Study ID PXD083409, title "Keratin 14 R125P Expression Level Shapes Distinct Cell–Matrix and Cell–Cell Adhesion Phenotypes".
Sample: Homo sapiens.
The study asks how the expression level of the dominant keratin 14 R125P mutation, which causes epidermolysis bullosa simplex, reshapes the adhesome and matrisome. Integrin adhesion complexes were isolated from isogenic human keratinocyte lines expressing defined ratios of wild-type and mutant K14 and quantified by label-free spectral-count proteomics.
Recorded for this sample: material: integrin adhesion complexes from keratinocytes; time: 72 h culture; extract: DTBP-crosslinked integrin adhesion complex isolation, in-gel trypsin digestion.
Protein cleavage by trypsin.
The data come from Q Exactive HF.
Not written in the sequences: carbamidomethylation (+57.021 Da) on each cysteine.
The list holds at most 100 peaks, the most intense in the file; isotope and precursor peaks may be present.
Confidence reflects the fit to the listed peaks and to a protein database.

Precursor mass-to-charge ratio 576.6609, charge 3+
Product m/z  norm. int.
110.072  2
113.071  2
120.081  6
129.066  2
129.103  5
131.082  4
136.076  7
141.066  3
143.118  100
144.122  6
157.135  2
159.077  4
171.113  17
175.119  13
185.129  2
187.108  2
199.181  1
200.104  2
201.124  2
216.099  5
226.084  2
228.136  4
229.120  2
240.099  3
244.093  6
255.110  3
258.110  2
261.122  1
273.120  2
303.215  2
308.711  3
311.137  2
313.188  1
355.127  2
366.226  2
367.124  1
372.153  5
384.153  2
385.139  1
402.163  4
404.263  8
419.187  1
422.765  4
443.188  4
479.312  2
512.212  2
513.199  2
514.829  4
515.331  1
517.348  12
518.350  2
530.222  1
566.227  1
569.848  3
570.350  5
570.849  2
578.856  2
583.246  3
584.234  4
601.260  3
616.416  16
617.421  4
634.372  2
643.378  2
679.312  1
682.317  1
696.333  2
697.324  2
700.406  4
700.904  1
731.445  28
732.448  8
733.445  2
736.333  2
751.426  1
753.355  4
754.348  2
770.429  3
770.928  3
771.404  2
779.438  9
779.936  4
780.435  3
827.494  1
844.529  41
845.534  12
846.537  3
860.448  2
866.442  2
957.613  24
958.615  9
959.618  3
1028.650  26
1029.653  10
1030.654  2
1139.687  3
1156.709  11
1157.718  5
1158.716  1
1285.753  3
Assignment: GIGTNEQAIIDVLTKR, near certain, 99%
PTMs: none
Monoisotopic mass: 1726.9577 Da
Precursor mass error: +1.8 ppm
Share of listed intensity explained: 88%
Bond coverage: 14 of 15
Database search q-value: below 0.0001
Neutral mass: 1726.961 Da
Annotation:
* 131.08 = int GT-CO
* 141.07 = int GT-H2O
* 143.12 = a2
* 144.12 = a2 13C
* 157.14 = int AI-CO
* 159.08 = int GT
* 171.11 = b2
* 175.12 = y1
* 185.13 = int AI
* 200.10 = int QA
* 201.12 = int ID-CO
* 216.10 = int TN
* 226.08 = int NE-H2O
* 228.14 = b3
* 229.12 = int ID
* 240.10 = int EQ-H2O
* 244.09 = int NE
* 255.11 = int GTN-H2O
* 258.11 = int EQ
* 273.12 = int GTN
* 303.22 = y2
* 308.71 = y5²⁺
* 313.19 = int QAI
* 366.23 = y6²⁺
* 372.15 = int NEQ
* 402.16 = int GTNE
* 404.26 = y3
* 422.77 = y7²⁺
* 443.19 = int NEQA
* 479.31 = y8²⁺
* 514.83 = y9²⁺
* 515.33 = y9²⁺ 13C
* 517.35 = y4
* 518.35 = y4 13C
* 569.85 = y10-H2O²⁺
* 570.35 = y10-NH3²⁺
* 570.85 = y10-NH3²⁺ 13C
* 578.86 = y10²⁺
* 616.42 = y5
* 617.42 = y5 13C
* 634.37 = y11-H2O²⁺
* 643.38 = y11²⁺
* 682.32 = b7-H2O
* 700.41 = y12²⁺
* 700.90 = y12²⁺ 13C
* 731.45 = y6
* 732.45 = y6 13C
* 733.45 = y6 13C2
* 753.36 = b8-H2O
* 770.43 = y14-H2O²⁺
* 770.93 = y14-NH3²⁺
* 779.44 = y14²⁺
* 779.94 = y14²⁺ 13C
* 780.44 = y14²⁺ 13C2
* 827.49 = y7-NH3
* 844.53 = y7
* 845.53 = y7 13C
* 846.54 = y7 13C2
* 866.44 = b9-H2O
* 957.61 = y8
* 958.62 = y8 13C
* 959.62 = y8 13C2
* 1028.65 = y9
* 1029.65 = y9 13C
* 1030.65 = y9 13C2
* 1139.69 = y10-NH3
* 1156.71 = y10
* 1157.72 = y10 13C
* 1158.72 = y10 13C2
* 1285.75 = y11